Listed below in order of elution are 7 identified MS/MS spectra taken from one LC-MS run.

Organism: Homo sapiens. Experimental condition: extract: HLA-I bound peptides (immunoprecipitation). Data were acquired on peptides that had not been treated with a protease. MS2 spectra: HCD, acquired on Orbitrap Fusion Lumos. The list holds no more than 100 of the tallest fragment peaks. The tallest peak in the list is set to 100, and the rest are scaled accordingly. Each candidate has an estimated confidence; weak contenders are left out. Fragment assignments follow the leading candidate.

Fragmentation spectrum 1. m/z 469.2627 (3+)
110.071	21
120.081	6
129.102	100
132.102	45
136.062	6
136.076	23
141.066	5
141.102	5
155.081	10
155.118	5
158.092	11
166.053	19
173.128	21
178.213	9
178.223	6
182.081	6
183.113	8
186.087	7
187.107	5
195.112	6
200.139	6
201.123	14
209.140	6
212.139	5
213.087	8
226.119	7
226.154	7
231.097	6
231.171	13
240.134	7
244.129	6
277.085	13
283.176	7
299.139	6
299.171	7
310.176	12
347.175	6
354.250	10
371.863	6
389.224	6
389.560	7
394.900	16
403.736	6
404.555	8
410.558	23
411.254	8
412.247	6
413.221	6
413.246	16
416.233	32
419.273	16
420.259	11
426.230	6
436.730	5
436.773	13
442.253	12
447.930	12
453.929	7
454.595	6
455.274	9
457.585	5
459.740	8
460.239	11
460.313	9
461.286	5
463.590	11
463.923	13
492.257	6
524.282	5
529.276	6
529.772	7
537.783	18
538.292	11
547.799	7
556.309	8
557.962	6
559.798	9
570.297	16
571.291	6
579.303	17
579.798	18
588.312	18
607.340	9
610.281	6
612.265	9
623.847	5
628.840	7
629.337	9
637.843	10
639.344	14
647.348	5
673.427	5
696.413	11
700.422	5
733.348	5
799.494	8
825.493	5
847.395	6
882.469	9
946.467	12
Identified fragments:
| m/z | ion |
|---|---|
| 132.10 | y1 |
| 579.80 | b10-17^2+ |
| 588.31 | b10^2+ |
| 537.78 | b9^2+ |
| 579.30 | b10-18^2+ |
| 639.34 | y11^2+ |
| 231.17 | y2 |
| 463.92 | precursor-17^3+ iso1 |
| 447.93 | precursor-64^3+ |
| 946.47 | b8 |
| 463.59 | precursor-17^3+ |
| 637.84 | b11^2+ |
| 629.34 | b11-17^2+ |
| 607.34 | y11-64^2+ |
| 882.47 | b8-64 |
| 460.31 | y4 |
| 183.11 | b2-17 |
| 283.18 | b3-64 |
| 628.84 | b11-18^2+ |
| 529.28 | b9-17^2+ |
| 347.18 | b3 |
| 847.40 | b7 |
| 200.14 | b2 |
| 733.35 | b6 |
| 673.43 | y6 |
Match: KAM[Oxidation]KEENVKTVL
Probability: 0.99

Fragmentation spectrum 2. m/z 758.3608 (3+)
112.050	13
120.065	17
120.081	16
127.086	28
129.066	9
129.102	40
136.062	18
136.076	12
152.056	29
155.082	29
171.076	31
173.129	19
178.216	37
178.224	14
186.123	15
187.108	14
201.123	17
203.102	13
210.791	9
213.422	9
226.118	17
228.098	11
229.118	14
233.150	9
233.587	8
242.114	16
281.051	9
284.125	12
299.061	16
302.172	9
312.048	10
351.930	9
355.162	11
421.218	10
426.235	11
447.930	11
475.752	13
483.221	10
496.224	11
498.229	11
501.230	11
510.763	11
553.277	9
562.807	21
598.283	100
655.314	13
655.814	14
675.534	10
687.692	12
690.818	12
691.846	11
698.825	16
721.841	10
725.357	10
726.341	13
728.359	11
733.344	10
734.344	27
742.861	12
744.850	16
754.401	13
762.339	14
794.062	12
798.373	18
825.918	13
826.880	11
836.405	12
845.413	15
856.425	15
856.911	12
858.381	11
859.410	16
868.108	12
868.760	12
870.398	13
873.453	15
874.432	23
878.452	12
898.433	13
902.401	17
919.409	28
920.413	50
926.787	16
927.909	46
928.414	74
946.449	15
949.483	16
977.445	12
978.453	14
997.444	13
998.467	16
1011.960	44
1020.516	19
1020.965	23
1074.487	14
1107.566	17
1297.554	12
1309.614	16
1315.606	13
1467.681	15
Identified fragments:
| m/z | ion |
|---|---|
| 928.41 | b19^2+ iso1 |
| 927.91 | b19^2+ |
| 1011.96 | b21-18^2+ |
| 919.41 | b19-17^2+ |
| 734.34 | b15^2+ |
| 1020.97 | b21^2+ |
| 1020.52 | b10 |
| 798.37 | b16^2+ |
| 1107.57 | b11 |
| 120.07 | y1 |
| 698.83 | b14^2+ |
| 1309.61 | b13 |
| 949.48 | b9 |
| 859.41 | y9-18 |
| 1467.68 | b15 |
| 946.45 | y10-18 |
| 655.81 | b13^2+ iso1 |
| 870.40 | b18^2+ |
| 655.31 | b13^2+ |
| 977.45 | b20^2+ |
| 878.45 | b8 |
| 136.08 | immonium Y |
| 510.76 | b10^2+ |
| 826.88 | b17^2+ |
| 302.17 | y3-18 |
| 233.15 | y2 |
Match: RKGGSYTQAASSDSAQGSDVSLT
Probability: 0.99

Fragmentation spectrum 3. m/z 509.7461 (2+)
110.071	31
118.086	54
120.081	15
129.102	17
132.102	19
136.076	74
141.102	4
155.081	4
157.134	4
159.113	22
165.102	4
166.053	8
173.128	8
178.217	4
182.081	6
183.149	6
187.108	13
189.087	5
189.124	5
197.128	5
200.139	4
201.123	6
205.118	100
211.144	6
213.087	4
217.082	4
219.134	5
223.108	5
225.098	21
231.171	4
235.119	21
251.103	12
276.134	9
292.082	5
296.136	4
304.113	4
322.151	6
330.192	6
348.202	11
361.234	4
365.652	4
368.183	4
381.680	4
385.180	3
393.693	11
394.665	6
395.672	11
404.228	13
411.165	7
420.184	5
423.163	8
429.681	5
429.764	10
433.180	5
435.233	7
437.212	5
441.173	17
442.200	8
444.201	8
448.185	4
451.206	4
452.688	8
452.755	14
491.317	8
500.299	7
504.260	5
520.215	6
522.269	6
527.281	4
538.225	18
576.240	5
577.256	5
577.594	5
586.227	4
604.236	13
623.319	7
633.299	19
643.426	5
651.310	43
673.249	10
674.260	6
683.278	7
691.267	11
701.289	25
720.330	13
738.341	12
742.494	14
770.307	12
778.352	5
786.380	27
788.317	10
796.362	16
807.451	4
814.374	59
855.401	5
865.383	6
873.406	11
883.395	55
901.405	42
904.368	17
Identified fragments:
| m/z | ion |
|---|---|
| 205.12 | y2 |
| 136.08 | immonium Y |
| 814.37 | b7 |
| 883.40 | b8-18 |
| 118.09 | y1 |
| 651.31 | b6 |
| 901.41 | b8 |
| 110.07 | immonium H |
| 786.38 | a7 |
| 701.29 | internal PHSSEY |
| 235.12 | internal PH |
| 225.10 | internal HS |
| 633.30 | b6-18 |
| 538.23 | internal PHSSE |
| 441.17 | internal HSSE |
| 796.36 | b7-18 |
| 187.11 | y2-18 |
| 251.10 | internal YS |
| 873.41 | a8 |
| 348.20 | b3 |
| 395.67 | y7-18^2+ |
| 444.20 | y8-18^2+ |
| 442.20 | b8-18^2+ |
| 623.32 | a6 |
| 435.23 | b4 |
| 522.27 | b5 |
| 183.15 | a2 |
| 211.14 | b2 |
| 322.15 | internal PHS |
| 330.19 | b3-18 |
| 189.09 | internal SE-28 |
| 223.11 | internal YS-28 |
| 504.26 | b5-18 |
| 451.21 | b8^2+ |
| 368.18 | y3 |
| 217.08 | internal SE |
| 304.11 | internal SSE |
Match: LPHSSEYSV
Probability: 0.99

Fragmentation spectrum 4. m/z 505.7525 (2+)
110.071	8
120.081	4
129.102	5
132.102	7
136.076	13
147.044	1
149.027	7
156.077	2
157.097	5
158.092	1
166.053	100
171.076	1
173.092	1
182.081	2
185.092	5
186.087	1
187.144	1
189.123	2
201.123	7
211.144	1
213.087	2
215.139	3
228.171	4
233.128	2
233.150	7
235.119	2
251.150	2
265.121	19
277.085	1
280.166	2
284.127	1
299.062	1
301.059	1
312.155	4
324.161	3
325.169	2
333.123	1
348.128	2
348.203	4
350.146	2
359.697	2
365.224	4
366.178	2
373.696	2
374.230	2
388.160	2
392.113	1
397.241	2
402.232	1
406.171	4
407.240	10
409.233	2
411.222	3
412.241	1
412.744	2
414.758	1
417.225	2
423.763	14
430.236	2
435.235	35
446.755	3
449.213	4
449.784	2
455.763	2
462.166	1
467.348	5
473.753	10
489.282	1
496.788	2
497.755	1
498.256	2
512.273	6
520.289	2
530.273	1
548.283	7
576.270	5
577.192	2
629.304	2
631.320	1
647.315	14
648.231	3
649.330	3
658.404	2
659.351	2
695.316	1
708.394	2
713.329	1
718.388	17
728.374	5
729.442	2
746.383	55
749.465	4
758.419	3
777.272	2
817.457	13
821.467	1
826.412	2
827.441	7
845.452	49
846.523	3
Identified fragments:
| m/z | ion |
|---|---|
| 166.05 | y1 |
| 746.38 | b7 |
| 845.45 | b8 |
| 435.24 | b4 |
| 265.12 | y2 |
| 718.39 | a7 |
| 647.32 | b6 |
| 817.46 | a8 |
| 473.75 | precursor-64^2+ |
| 407.24 | a4 |
| 110.07 | immonium H |
| 827.44 | b8-18 |
| 201.12 | y2-64 |
| 512.27 | y5-64 |
| 576.27 | y5 |
| 157.10 | a2 |
| 728.37 | b7-18 |
| 185.09 | b2 |
| 312.16 | internal PDV |
| 449.21 | internal HPDV |
| 348.20 | internal PIH |
| 649.33 | y6-64 |
| 324.16 | b6^2+ |
| 411.22 | internal PDVV |
| 235.12 | internal HP |
| 213.09 | internal PD |
| 251.15 | internal IH |
| 659.35 | internal PIHPDV |
| 826.41 | y7 |
| 280.17 | b3-18 |
| 417.23 | b4-18 |
| 373.70 | b7^2+ |
| 350.15 | internal HPD |
| 629.30 | b6-18 |
| 713.33 | y6 |
| 211.14 | internal PI |
| 695.32 | y6-18 |
Match: SPIHPDVVM[Oxidation]
Probability: 0.99
Probably co-isolated: YPLRKYAV (2+, m/z 505.29): y2 189.12, b5 658.40, y6 749.47, b6 821.47, y7 846.52

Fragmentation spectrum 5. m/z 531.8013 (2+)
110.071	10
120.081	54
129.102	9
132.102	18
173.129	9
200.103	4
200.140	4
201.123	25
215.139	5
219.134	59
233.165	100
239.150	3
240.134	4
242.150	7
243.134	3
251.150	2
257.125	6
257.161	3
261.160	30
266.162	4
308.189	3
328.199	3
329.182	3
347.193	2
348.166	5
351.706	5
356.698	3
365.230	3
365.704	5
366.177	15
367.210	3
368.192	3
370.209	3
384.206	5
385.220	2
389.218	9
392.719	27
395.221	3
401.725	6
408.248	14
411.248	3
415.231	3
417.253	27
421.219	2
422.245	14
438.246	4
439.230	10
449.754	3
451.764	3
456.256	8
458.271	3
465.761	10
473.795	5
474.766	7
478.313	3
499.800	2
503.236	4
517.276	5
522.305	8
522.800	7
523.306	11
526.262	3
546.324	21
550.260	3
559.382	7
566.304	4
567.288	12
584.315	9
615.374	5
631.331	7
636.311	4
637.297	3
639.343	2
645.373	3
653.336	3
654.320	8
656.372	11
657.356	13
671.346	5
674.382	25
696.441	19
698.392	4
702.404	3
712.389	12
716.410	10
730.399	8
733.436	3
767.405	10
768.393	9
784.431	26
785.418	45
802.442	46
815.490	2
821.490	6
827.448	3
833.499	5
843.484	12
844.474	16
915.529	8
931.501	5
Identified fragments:
| m/z | ion |
|---|---|
| 233.17 | a2 |
| 219.13 | y2 |
| 120.08 | immonium F |
| 802.44 | y7 |
| 785.42 | y7-17 |
| 261.16 | b2 |
| 392.72 | y7-18^2+ |
| 784.43 | y7-18 |
| 674.38 | y6 |
| 201.12 | y2-18 |
| 546.32 | y5 |
| 132.10 | y1 |
| 844.47 | b7 |
| 657.36 | y6-17 |
| 656.37 | y6-18 |
| 716.41 | b6 |
| 389.22 | b3 |
| 456.26 | internal QQKA |
| 915.53 | y8 |
| 242.15 | internal LQ |
| 522.80 | precursor-18^2+ |
| 257.13 | internal QQ |
| 401.73 | y7^2+ |
| 517.28 | b4 |
| 931.50 | b8 |
| 698.39 | b6-18 |
| 200.10 | internal AQ |
| 200.14 | internal KA |
| 329.18 | y3-18 |
| 328.20 | internal QKA |
| 449.75 | y8-17^2+ |
| 645.37 | b5 |
| 257.16 | internal QK |
| 415.23 | internal KAQS |
| 827.45 | b7-17 |
| 458.27 | y8^2+ |
| 370.21 | internal LQQ |
| 385.22 | internal QQK |
| 347.19 | y3 |
Match: FLQQKAQSL
Probability: 0.99
Probably co-isolated: DIHHKVLSL (2+, m/z 531.31): b3 366.18, b4 503.24, y5 559.38, b5 631.33, y6 696.44, b6 730.40, y7 833.50, b7 843.48

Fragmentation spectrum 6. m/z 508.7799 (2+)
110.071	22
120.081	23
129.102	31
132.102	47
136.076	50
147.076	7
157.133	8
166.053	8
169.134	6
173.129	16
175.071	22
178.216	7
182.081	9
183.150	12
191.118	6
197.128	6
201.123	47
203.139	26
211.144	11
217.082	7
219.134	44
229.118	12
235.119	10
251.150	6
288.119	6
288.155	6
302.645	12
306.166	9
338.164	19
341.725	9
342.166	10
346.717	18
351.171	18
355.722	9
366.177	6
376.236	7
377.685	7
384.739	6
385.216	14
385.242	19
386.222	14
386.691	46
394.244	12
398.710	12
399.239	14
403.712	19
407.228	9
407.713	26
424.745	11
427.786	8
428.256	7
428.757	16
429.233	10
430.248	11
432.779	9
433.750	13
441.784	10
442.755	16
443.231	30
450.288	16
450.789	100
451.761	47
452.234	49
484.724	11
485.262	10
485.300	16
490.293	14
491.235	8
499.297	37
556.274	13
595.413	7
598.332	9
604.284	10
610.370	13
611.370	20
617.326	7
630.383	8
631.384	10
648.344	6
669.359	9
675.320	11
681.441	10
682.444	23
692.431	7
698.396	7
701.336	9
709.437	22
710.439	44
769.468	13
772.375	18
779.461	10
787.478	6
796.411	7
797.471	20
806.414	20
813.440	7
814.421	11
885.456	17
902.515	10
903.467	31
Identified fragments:
| m/z | ion |
|---|---|
| 452.23 | y8^2+ |
| 132.10 | y1 |
| 903.47 | y8 |
| 443.23 | b8^2+ |
| 203.14 | y2 |
| 407.71 | b7^2+ |
| 110.07 | immonium H |
| 806.41 | y7 |
| 403.71 | y7^2+ |
| 885.46 | b8 |
| 556.27 | y5 |
| 398.71 | b7-18^2+ |
| 183.15 | a2 |
| 211.14 | b2 |
| 814.42 | b7 |
| 485.26 | internal PHLH |
| 669.36 | y6 |
| 701.34 | internal PHLHSE |
| 796.41 | b7-18 |
| 288.12 | internal SEA |
Match: IPHLHSEAL
Probability: 0.99

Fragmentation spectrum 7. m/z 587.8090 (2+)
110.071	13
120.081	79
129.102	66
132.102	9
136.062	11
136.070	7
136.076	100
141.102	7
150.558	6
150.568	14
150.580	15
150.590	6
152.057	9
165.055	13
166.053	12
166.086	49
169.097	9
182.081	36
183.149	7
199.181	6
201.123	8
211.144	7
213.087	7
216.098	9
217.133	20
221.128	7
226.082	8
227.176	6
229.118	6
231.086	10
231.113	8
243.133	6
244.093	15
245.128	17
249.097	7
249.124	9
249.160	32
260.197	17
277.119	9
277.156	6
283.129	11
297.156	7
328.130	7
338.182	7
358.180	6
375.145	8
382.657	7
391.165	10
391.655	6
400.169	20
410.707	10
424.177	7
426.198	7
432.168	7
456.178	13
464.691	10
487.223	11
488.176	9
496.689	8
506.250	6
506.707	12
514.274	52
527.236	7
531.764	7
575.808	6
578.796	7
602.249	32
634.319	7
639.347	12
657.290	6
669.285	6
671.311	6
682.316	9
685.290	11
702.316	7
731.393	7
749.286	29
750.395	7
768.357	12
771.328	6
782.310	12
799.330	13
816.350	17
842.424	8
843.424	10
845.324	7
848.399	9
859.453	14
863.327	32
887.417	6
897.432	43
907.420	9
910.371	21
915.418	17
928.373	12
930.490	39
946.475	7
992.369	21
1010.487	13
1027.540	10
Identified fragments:
| m/z | ion |
|---|---|
| 120.08 | immonium F |
| 514.27 | y9^2+ |
| 930.49 | y8 |
| 217.13 | a2 |
| 816.35 | b7 |
| 915.42 | b8 |
| 260.20 | y2 |
| 245.13 | b2 |
| 859.45 | y7 |
| 799.33 | b7-17 |
| 1027.54 | y9 |
| 132.10 | y1 |
| 842.42 | y7-17 |
| 731.39 | y6 |
| 426.20 | internal PAQE |
| 297.16 | internal PAQ |
| 669.29 | internal PAQEEN |
Match: FPAQEENVKL
Probability: 0.99